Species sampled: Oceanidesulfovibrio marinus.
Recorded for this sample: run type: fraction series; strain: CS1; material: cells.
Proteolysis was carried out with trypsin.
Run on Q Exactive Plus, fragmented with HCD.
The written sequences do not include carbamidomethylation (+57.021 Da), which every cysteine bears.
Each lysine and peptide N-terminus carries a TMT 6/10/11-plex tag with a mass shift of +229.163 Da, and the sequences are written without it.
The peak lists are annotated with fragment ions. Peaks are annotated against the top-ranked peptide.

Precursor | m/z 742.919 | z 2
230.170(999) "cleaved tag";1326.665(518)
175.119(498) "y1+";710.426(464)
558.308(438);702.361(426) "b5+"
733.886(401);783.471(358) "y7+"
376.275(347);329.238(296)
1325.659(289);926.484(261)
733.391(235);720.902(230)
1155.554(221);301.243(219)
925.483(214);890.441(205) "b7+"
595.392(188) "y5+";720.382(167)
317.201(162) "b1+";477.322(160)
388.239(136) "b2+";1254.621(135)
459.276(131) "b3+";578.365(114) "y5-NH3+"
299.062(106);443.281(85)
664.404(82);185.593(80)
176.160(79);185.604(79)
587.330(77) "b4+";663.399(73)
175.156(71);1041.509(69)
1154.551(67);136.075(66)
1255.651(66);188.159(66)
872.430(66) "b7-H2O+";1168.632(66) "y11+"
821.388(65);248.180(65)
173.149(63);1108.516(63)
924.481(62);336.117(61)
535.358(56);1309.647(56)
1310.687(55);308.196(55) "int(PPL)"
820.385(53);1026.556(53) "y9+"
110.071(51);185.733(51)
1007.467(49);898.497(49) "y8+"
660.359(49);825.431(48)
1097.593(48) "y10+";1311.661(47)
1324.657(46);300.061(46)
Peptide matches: {"SAAQDSTPPLLR": "99%"}
Chemical formula: C61[13C]4H110N17[15N]O21
Explained intensity: 36%
Bonds covered: 7 of 11
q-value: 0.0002
Stretches of unproven order: S6-T7, P8-L11